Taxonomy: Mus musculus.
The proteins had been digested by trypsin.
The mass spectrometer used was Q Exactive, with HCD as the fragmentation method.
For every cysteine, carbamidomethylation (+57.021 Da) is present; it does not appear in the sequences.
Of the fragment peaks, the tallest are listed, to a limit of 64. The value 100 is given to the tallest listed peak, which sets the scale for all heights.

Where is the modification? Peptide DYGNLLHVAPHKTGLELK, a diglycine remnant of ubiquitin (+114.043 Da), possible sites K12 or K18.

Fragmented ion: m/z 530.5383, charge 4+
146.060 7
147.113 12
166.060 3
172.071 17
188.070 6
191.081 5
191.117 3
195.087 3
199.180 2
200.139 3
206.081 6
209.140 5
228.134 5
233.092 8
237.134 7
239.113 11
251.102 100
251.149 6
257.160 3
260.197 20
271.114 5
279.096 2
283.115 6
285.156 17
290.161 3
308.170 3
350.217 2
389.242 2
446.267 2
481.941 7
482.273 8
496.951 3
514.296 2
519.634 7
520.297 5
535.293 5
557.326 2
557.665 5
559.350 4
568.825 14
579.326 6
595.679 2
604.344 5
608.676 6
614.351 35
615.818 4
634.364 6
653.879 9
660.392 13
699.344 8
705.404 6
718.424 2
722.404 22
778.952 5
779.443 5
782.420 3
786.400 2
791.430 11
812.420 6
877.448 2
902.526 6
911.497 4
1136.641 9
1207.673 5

Modification site K12, peptide DYGNLLHVAPHK(gg)TGLELK. There is a fit between y1 at 147.113, y2 at 260.197 and y6 at 660.392 and K12, and none between y1 at 147.113, y2 at 260.197 and y6 at 660.392 and K18.

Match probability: 99%
Marked peaks: {"147.11": "y1 +K", "260.20": "y2 +L", "389.24": "y3 +E", "559.35": "y5 +GL", "660.39": "y6 +T", "902.53": "y7 +K(gg)", "520.30": "y8^2 +H", "1136.64": "y9 +P", "568.83": "y9^2", "1207.67": "y10 +A", "604.34": "y10^2", "653.88": "y11^2 +V", "722.40": "y12^2 +H", "481.94": "y12^3", "778.95": "y13^2 +L", "519.63": "y13^3", "557.33": "y14^3 +L", "614.35": "y16^3 +GN", "279.10": "b2 +DY", "251.10": "a2", "172.07": "internal GN", "200.14": "internal NL-CO", "209.14": "internal HV-CO", "228.13": "internal NL", "237.13": "internal HV", "251.15": "internal LH", "285.16": "internal GNL", "308.17": "internal HVA", "350.22": "internal LHV", "514.30": "internal K(gg)TGL", "482.27": "y12^3+i"}